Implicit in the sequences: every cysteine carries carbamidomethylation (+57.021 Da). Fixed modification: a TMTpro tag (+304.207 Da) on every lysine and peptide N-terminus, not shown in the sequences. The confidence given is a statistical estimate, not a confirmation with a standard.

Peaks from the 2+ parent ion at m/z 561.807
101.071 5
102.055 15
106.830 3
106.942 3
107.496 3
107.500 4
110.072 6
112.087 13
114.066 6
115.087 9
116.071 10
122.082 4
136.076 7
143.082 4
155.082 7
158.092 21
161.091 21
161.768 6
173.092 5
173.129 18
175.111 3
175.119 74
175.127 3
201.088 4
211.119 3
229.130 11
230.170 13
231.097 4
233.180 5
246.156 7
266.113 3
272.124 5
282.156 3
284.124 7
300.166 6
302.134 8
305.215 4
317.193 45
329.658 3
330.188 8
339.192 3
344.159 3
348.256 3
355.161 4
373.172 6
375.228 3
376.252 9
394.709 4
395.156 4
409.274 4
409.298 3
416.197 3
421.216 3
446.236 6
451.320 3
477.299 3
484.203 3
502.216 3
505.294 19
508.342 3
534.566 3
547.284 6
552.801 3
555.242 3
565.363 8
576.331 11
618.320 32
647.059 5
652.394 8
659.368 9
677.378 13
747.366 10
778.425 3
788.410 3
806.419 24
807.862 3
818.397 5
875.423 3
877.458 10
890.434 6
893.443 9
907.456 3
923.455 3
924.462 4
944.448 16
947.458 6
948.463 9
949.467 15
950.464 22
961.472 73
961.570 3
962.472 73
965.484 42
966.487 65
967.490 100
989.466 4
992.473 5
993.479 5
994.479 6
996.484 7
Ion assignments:
175.12: y1 +R
246.16: y2 +A
317.19: y3 +A
446.24: y4 +E
547.28: y5 +T
618.32: y6 +A
747.37: y7 +E
376.25: b1 +A
505.29: b2 +E
576.33: b3 +A
677.38: b4 +T
806.42: b5 +E
877.46: b6 +A
158.09: y1-NH3
229.13: y2-NH3
300.17: y3-NH3
659.37: b4-H2O
788.41: b5-H2O
348.26: a1
477.30: a2
778.43: a5
552.80: precursor-H2O++
272.12: internal-EAA
284.12: internal-EAT-H2O
302.13: internal-EAT
373.17: internal-ATEA
102.06: E immonium
112.09: R-NH3 immonium
305.22: intact tag
ID: AEATEAAR
ID confidence: 0.99
Close rivals: nothing close
Modified residues: only the fixed ones
Molecular formula: C40[13C]7H80N12[15N]2O17
Monoisotopic mass: 1121.6001 Da
Cleavages seen: 7 of 7
Observed mass: 1121.599 Da
Residues the ladder does not order: none

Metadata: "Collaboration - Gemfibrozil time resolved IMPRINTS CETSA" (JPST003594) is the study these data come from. The sample is from Homo sapiens. Sample conditions: strain: PC3; fraction: 17. Peptides were produced with trypsin as the protease. Fragmentation by HCD; spectra measured on Q Exactive.